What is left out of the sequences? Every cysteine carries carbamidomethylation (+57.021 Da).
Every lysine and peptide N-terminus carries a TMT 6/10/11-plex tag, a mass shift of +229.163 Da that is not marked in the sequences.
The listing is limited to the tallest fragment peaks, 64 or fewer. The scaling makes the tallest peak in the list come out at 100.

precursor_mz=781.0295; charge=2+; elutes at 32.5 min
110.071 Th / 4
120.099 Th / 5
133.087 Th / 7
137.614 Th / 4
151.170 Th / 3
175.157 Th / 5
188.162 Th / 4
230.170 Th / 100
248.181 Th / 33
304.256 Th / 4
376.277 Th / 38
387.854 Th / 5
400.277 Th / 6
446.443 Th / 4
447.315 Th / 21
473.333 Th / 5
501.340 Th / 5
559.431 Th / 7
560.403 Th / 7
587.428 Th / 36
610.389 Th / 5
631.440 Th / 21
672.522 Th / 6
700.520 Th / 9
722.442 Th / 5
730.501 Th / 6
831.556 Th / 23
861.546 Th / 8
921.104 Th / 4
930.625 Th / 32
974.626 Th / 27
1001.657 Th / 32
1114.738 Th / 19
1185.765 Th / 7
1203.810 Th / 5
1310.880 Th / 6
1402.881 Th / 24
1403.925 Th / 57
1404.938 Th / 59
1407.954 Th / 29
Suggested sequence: KLMVALAK
Est. probability: 99%
Modified residues: only the fixed ones; Calculated mass: 1560.0405 Da; Cleavages seen: 7 of 7; Measured neutral mass: 1560.044 Da; Stretches of unproven order: none
Peaks accounted for: intact tag (230.170), y1 (376.277), y2 (447.315), b5^2 (501.340), a1 (559.431), y3 (560.403), b1 (587.428), y4 (631.440), a2 (672.522), b2 (700.520), y5 (730.501), b3 (831.556), y6 (861.546), b4 (930.625), y7 (974.626), b5 (1001.657), b6 (1114.738), b7 (1185.765)

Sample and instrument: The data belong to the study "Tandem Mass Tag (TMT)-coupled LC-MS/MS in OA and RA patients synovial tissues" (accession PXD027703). Sample from Homo sapiens. Conditions of this sample: run type: fraction series; material: synovial tissue; mixed groups: rheumatoid arthritis pools and osteoarthritis pools; extract: high pH reversed-phase peptide fraction. Digestion: trypsin. The peptide ions were fragmented by HCD; the mass spectrometer was Q Exactive.